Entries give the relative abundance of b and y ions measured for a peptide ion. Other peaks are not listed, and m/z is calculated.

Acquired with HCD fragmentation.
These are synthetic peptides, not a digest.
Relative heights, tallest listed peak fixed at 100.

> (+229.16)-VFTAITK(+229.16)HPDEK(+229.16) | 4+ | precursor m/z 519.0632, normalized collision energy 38
{610.394, 100%} = b7^2+,
{359.203, 93%} = y4^2+,
{620.345, 69%} = y3,
{717.398, 65%} = y4,
{505.318, 64%} = y2,
{678.924, 51%} = b8^2+,
{648.392, 43%} = b4,
{376.276, 32%} = y1,
{329.239, 21%} = b1,
{577.355, 20%} = b3,
{656.885, 20%} = y7^2+,
{476.307, 14%} = b2,
{606.361, 9%} = y6^2+,
{761.476, 9%} = b5,
{523.645, 8%} = b10^3+,
{427.732, 7%} = y5^2+,
{452.952, 7%} = b8^3+,
{582.338, 7%} = y11^3+,
{438.259, 5%} = y7^3+,
{713.427, 5%} = y8^2+,
{533.315, 4%} = y10^3+,
{862.524, 4%} = b6,
{748.945, 3%} = y9^2+,
{854.457, 3%} = y5,
{475.954, 2%} = y8^3+,
{499.633, 2%} = y9^3+,
{566.659, 2%} = b11^3+,
{799.469, 2%} = y10^2+,
{873.004, 2%} = y11^2+,
{404.576, 1%} = y6^3+,
{784.964, 1%} = b10^2+

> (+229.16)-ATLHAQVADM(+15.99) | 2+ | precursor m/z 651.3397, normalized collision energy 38
{426.250, 100%} = b6^2+,
{362.221, 45%} = b5^2+,
{515.339, 36%} = b3,
{652.398, 23%} = b4,
{475.785, 22%} = b7^2+,
{723.435, 17%} = b5,
{281.080, 16%} = y2,
{166.053, 14%} = y1,
{568.817, 10%} = b9^2+,
{402.255, 9%} = b2,
{851.494, 8%} = b6,
{511.303, 6%} = b8^2+,
{352.117, 5%} = y3,
{451.186, 3%} = y4,
{301.207, 2%} = b1,
{950.562, 2%} = b7

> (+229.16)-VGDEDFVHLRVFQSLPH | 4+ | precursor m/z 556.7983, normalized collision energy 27
{617.346, 100%} = y10^2+,
{745.357, 56%} = b5,
{253.130, 44%} = y2,
{411.900, 44%} = y10^3+,
{493.945, 44%} = y12^3+,
{156.077, 33%} = y1,
{548.817, 33%} = y9^2+,
{620.326, 33%} = b14^3+,
{892.425, 33%} = b6,
{444.923, 22%} = y11^3+,
{501.287, 22%} = b3,
{532.288, 22%} = y13^3+,
{630.330, 22%} = b4,
{666.880, 22%} = y11^2+,
{564.780, 11%} = b8^2+,
{575.302, 11%} = y14^3+,
{991.493, 11%} = b7

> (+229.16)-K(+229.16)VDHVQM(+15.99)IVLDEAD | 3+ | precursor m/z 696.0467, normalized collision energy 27
{762.952, 100%} = b9^2+,
{713.418, 76%} = b8^2+,
{656.876, 57%} = b7^2+,
{877.008, 47%} = b11^2+,
{819.494, 39%} = b10^2+,
{205.082, 33%} = y2,
{583.358, 29%} = b6^2+,
{941.529, 24%} = b12^2+,
{134.045, 18%} = y1,
{519.329, 12%} = b5^2+,
{469.795, 8%} = b4^2+,
{562.235, 8%} = y5,
{801.523, 8%} = b3,
{334.124, 6%} = y3,
{401.265, 6%} = b3^2+,
{449.151, 6%} = y4,
{587.428, 2%} = b1,
{938.582, 2%} = b4

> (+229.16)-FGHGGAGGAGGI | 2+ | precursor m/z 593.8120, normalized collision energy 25
{528.265, 100%} = b11^2+,
{471.243, 99%} = b9^2+,
{499.754, 84%} = b10^2+,
{435.725, 46%} = b8^2+,
{571.319, 25%} = b3,
{616.305, 11%} = y9,
{756.399, 11%} = b6,
{407.214, 10%} = b7^2+,
{431.225, 10%} = y6,
{246.145, 6%} = y3,
{378.703, 6%} = b6^2+,
{813.421, 6%} = b7,
{317.182, 5%} = y4,
{374.203, 5%} = y5,
{628.340, 5%} = b4,
{685.362, 5%} = b5,
{189.123, 4%} = y2,
{559.283, 4%} = y8,
{870.442, 4%} = b8,
{502.262, 3%} = y7,
{941.479, 3%} = b9,
{377.239, 2%} = b1,
{434.260, 2%} = b2,
{998.501, 1%} = b10,
{1055.522, 1%} = b11

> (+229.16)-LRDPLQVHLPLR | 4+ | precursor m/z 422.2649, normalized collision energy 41
{476.793, 100%} = b6^2+,
{385.256, 76%} = y3,
{175.119, 62%} = y1,
{307.695, 45%} = b3^2+,
{412.763, 30%} = b5^2+,
{498.340, 24%} = y4,
{952.578, 23%} = b6,
{288.203, 13%} = y2,
{614.382, 13%} = b3,
{356.221, 12%} = b4^2+,
{824.519, 11%} = b5,
{250.181, 9%} = b2^2+,
{526.327, 8%} = b7^2+,
{635.399, 8%} = y5,
{193.132, 7%} = y3^2+,
{343.254, 5%} = b1,
{1051.646, 4%} = b7,
{318.203, 3%} = y5^2+,
{734.467, 3%} = y6,
{862.526, 3%} = y7

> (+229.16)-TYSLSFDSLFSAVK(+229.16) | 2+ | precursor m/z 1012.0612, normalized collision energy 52
{331.218, 100%} = b1,
{581.313, 64%} = b3,
{494.281, 50%} = b2,
{376.276, 35%} = y1,
{694.397, 17%} = b4,
{781.429, 13%} = b5,
{1043.525, 12%} = b7,
{475.344, 11%} = y2,
{546.381, 5%} = y3,
{633.413, 4%} = y4,
{1130.557, 3%} = b8,
{928.498, 2%} = b6